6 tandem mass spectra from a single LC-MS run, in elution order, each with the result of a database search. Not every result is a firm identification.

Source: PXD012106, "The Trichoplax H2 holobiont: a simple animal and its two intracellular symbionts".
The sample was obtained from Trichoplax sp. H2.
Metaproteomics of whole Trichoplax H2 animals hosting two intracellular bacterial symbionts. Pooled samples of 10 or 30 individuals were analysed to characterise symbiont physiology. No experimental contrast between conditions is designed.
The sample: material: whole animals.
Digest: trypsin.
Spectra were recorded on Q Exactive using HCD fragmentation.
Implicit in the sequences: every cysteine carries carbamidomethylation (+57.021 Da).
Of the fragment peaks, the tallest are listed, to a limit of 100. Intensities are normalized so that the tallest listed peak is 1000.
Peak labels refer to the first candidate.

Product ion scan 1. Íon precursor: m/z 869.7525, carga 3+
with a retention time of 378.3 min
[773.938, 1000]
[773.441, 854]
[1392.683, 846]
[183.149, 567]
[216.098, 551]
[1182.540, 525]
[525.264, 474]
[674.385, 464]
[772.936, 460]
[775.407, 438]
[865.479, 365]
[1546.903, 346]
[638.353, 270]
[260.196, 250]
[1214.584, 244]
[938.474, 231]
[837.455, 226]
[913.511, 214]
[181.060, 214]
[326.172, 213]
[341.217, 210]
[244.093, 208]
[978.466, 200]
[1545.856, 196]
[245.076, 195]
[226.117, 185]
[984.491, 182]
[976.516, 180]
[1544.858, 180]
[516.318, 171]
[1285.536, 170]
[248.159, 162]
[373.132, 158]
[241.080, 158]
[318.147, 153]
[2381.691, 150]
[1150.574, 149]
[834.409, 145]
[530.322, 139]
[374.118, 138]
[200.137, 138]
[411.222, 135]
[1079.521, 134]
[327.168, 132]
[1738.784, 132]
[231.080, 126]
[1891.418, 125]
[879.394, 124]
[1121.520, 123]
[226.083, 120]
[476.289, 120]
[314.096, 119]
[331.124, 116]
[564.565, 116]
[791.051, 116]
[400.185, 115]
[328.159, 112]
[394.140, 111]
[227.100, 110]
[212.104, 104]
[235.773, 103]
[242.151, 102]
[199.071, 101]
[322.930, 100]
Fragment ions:
y2	260.196
y4	516.318
y6	775.407
y7	938.474
y9	1182.540
y11	1392.683
b6	674.385
b7	837.455
b8	984.491
b10	1214.584
y8-H2O^2	525.264
b10-CH4SO	1150.574
PID internal	326.172
Candidate peptides:
  KGFEVIYM(+15.99)TEPIDEYCVQQLK at M+1 (90%)
Modifications: oxidation on M8

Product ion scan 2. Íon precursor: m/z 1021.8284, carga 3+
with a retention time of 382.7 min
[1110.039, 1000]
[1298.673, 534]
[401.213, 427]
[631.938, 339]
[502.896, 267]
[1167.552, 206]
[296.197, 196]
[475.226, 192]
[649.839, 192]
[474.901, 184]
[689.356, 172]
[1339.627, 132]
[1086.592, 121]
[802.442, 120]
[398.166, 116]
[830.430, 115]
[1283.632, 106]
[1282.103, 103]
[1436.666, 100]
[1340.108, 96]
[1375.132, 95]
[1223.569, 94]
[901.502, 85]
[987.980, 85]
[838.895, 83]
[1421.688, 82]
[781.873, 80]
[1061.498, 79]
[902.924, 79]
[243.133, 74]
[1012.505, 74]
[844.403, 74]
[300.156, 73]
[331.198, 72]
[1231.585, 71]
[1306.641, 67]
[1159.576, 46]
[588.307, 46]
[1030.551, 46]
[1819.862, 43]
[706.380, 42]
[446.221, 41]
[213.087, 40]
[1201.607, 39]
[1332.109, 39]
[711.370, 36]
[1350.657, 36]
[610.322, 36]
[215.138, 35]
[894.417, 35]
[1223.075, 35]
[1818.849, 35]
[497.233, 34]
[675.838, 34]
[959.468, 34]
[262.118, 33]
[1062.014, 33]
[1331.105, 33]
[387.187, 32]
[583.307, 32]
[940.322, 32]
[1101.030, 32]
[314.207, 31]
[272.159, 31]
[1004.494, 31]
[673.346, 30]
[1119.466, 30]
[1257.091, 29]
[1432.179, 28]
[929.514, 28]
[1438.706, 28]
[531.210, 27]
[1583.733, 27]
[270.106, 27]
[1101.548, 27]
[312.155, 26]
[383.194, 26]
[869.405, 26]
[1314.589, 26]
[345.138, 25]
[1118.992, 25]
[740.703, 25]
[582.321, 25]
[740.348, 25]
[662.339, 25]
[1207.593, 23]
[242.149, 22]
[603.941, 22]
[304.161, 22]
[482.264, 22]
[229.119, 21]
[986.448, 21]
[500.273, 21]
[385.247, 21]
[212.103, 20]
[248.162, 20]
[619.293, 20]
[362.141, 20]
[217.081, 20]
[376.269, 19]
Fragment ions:
y2	304.161
y3	401.213
y10^2	619.293
y11	1350.657
y11^2	675.838
y13^2	781.873
y14^2	838.895
y15^2	902.924
y16^2	959.468
y17^2	987.980
y19^2	1110.039
y20^2	1167.552
y21^2	1231.585
y22^2	1282.103
y23^2	1339.627
y24^2	1375.132
b3	314.207
b4	385.247
b5	500.273
b8	844.403
y15-NH3^2	894.417
y19-H2O^2	1101.030
y21-NH3^2	1223.075
y23-NH3^2	1331.105
b3-H2O	296.197
b5-H2O	482.264
b6-H2O	583.307
b7-H2O	711.370
NP internal	212.103
DP internal	213.087
DT internal	217.081
DI internal	229.119
LQ internal	242.149
SLA internal	272.159
LAD internal	300.156
DTQ internal	345.138
SLAD internal	387.187
y21-NH3^2 iso1	1223.569
Candidate peptides:
  ISLADTQDPFGLQNPDIYESVSRDPER at M+1 (99%)
Modifications: none

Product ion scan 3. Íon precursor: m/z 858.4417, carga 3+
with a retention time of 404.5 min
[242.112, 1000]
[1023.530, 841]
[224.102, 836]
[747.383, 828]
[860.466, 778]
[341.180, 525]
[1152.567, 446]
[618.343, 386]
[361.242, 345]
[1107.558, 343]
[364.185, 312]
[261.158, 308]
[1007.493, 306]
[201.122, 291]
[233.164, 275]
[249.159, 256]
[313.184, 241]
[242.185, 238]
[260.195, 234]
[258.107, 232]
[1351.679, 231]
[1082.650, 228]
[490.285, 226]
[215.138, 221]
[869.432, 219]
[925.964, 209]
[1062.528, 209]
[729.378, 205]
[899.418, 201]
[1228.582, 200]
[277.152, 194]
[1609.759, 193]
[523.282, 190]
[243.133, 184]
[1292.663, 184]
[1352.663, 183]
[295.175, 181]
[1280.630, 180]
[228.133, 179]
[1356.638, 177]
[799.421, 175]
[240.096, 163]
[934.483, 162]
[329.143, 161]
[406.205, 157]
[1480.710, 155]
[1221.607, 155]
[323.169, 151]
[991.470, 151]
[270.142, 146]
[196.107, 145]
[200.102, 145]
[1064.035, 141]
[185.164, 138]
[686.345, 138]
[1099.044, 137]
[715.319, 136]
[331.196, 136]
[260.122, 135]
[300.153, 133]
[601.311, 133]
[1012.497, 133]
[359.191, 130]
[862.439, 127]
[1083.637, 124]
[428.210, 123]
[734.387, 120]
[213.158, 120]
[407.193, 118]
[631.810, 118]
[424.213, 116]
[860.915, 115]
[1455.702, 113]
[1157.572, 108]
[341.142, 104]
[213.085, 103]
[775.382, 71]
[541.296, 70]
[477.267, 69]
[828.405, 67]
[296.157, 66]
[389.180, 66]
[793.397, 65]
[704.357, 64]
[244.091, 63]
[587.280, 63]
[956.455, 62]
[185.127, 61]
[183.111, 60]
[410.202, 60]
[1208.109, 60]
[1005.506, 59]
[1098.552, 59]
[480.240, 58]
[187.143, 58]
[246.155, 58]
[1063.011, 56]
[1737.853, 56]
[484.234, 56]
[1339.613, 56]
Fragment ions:
y2	260.195
y3	361.242
y4	490.285
y5	618.343
y6	747.383
y7	860.466
y8	1023.530
y9	1152.567
y10	1280.630
y11	1351.679
y12	1480.710
y13	1609.759
y14	1737.853
y14^2	869.432
y15^2	925.964
y16^2	1007.493
y17^2	1064.035
y18^2	1107.558
b3	260.122
b4	359.191
b12	1292.663
b14^2	775.382
y2-H2O	242.185
y5-NH3	601.311
y6-H2O	729.378
y8-H2O	1005.506
y10-H2O^2	631.810
y14-NH3^2	860.915
y18-H2O^2	1098.552
y18-NH3^2	1099.044
b3-H2O	242.112
b4-H2O	341.180
b5-H2O	428.210
b6-H2O	541.296
b7-H2O	704.357
a4	331.196
TV-H2O internal	183.111
TL-CO internal	187.143
AQ internal	200.102
TV internal	201.122
TL internal	215.138
QE-H2O internal	240.096
LE internal	243.133
LY-CO internal	249.159
QE internal	258.107
LY internal	277.152
EAQ internal	329.143
SLY internal	364.185
SLYL internal	477.267
Candidate peptides:
  GTTVSLYLKEEAQEYLEQETLK at M+1 (99%)
Modifications: none

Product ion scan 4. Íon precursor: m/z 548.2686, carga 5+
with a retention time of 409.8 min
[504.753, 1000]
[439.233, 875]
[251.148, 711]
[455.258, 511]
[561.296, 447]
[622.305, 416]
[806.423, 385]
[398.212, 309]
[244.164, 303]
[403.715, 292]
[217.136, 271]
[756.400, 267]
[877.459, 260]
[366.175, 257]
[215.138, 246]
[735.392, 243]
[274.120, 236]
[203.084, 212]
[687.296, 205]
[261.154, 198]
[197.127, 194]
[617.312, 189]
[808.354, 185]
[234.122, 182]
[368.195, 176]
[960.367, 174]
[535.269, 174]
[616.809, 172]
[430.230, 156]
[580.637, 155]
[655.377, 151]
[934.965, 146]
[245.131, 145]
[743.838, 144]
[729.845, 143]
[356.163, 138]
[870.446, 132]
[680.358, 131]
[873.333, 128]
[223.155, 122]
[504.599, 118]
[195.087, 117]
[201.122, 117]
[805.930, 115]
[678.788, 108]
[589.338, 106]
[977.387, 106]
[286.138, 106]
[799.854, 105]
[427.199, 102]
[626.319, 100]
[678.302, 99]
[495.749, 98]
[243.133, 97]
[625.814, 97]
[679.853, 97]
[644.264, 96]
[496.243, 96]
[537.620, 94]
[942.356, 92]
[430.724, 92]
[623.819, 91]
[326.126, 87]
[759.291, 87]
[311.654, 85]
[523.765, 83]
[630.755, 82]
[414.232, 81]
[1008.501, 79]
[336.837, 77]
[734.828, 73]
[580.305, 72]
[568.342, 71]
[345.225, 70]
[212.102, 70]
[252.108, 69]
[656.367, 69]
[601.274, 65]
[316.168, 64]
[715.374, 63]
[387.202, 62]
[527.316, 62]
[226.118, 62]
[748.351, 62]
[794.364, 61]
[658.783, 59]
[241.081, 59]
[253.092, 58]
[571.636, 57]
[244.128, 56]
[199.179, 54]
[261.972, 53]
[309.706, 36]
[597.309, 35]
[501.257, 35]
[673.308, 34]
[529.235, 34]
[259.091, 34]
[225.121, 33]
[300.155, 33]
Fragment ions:
y2	261.154
y3	398.212
y4	535.269
y5	622.305
y5^2	311.654
y6	735.392
y6^2	368.195
y7	806.423
y7^2	403.715
y8	877.459
y8^2	439.233
y9	1008.501
y9^2	504.753
y9^3	336.837
y10^2	561.296
y11^2	625.814
b2	251.148
b3	366.175
b4	529.235
b5	644.264
b6	759.291
b7	873.333
b8	960.367
b10^2	601.274
b11^2	658.783
b12^2	687.296
b13^2	743.838
b14^2	808.354
y2-NH3	244.128
y8-H2O^2	430.230
y8-NH3^2	430.724
y9-H2O^2	495.749
y9-NH3^2	496.243
y11-H2O^2	616.809
b8-H2O	942.356
b12-NH3^2	678.788
b13-H2O^2	734.828
b14-NH3^2	799.854
a2	223.155
LS internal	201.122
MA internal	203.084
LE-CO internal	215.138
IM-CO internal	217.136
LE-H2O internal	225.121
LE internal	243.133
IM internal	245.131
HN internal	252.108
HD internal	253.092
MAA internal	274.120
LDG internal	286.138
GLE internal	300.155
IMA internal	316.168
IMAA internal	387.202
KLDG internal	414.232
y11-H2O^2 iso1	617.312
y11^2 iso1	626.319
Candidate peptides:
  LHDYDDNSKLDGLEIMAALSHHNK at M+1 (99%)
Modifications: none

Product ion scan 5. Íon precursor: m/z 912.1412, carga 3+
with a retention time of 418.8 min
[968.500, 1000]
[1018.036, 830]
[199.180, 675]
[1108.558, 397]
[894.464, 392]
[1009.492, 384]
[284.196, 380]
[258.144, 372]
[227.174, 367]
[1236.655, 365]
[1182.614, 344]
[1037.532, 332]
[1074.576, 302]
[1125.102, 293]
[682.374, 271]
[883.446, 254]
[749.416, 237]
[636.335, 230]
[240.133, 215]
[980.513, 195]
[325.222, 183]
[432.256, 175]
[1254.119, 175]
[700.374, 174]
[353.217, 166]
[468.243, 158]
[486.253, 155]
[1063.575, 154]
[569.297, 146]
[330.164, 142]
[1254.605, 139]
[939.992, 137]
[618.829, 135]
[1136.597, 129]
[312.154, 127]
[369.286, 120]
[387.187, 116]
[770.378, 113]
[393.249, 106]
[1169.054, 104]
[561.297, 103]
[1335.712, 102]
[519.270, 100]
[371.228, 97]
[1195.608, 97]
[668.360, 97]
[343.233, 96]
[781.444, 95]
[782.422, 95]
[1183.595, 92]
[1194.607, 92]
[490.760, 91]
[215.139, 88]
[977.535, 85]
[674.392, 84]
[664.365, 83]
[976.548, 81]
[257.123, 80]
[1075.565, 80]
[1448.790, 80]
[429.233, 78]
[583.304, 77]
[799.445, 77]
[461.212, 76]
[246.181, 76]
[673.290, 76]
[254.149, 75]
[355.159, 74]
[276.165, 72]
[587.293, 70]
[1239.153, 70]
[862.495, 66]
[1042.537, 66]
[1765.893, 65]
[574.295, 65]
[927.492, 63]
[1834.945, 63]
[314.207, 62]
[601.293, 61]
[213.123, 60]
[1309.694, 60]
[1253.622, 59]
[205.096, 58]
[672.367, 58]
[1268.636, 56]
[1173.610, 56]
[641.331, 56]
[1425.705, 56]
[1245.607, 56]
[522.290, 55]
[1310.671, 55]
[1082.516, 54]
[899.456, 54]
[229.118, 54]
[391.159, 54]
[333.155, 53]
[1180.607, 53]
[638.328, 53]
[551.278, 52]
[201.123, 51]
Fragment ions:
y2	246.181
y3	393.249
y4	522.290
y5	636.335
y6	749.416
y7	862.495
y8	976.548
y9	1063.575
y10	1194.607
y22^2	1253.622
b2	227.174
b3	284.196
b8	899.456
a2	199.180
y10 iso1	1195.608
y22^2 iso1	1254.119
Candidate peptides:
  LLGLSYDHPLAQTEMSNLINEFVK at M+2 (50%)
  LLGLSYDHPLAQ(+0.98)TEMSNLINEFVK at M+1 (50%)

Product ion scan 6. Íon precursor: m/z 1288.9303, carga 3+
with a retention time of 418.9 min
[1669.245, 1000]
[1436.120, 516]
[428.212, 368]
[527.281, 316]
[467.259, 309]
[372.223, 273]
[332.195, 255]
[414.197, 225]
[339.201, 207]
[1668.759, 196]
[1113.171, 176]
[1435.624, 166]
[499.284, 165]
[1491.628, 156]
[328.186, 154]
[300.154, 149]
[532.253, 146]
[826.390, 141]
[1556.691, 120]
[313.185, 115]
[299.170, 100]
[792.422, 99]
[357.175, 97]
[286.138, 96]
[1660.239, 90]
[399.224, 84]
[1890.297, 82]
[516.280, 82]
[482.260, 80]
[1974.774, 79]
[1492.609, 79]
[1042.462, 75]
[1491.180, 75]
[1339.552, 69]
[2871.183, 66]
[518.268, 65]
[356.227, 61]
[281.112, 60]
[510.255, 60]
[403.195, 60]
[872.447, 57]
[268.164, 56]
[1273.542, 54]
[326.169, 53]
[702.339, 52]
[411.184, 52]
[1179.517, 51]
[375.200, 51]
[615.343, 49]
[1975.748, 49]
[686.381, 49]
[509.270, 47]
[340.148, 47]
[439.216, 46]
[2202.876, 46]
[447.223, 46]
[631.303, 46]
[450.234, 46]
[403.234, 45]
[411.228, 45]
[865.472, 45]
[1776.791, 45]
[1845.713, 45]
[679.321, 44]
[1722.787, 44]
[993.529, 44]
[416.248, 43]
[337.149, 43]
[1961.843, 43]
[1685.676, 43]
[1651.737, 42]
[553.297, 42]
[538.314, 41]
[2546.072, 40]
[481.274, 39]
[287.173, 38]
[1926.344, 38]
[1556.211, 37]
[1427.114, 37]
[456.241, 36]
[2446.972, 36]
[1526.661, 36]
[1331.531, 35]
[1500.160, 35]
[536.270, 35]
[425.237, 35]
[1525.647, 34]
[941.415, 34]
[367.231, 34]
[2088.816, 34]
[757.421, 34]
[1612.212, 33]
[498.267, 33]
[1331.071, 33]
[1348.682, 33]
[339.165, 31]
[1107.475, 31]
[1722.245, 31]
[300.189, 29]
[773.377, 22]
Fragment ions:
y4	372.223
y5	532.253
y6	679.321
y7	826.390
y8	941.415
y9	1042.462
y10	1179.517
y11	1339.552
y13	1525.647
y14	1685.676
y15	1845.713
y16	1974.774
y18	2202.876
y20	2446.972
y21	2546.072
y21^2	1273.542
y22^2	1331.071
y24	2871.183
y24^2	1436.120
y25^2	1500.160
y26^2	1556.691
y28^2	1669.245
b3	313.185
b4	428.212
b5	527.281
b8	865.472
b9	993.529
y24-H2O^2	1427.114
y25-NH3^2	1491.628
y27-NH3^2	1612.212
y28-H2O^2	1660.239
b4-NH3	411.184
b5-H2O	509.270
b5-NH3	510.255
a5	499.284
PLD internal	326.169
IDV internal	328.186
PQL internal	339.201
QID internal	357.175
IDVP internal	425.237
QIDV internal	456.241
PQLQ internal	467.259
y13 iso1	1526.661
Candidate peptides:
  AQIDVPQLQPLDVLMN(+0.98)IECCSVCHTDFFCPAGK at M+1 (90%)
Modifications: deamidation on N16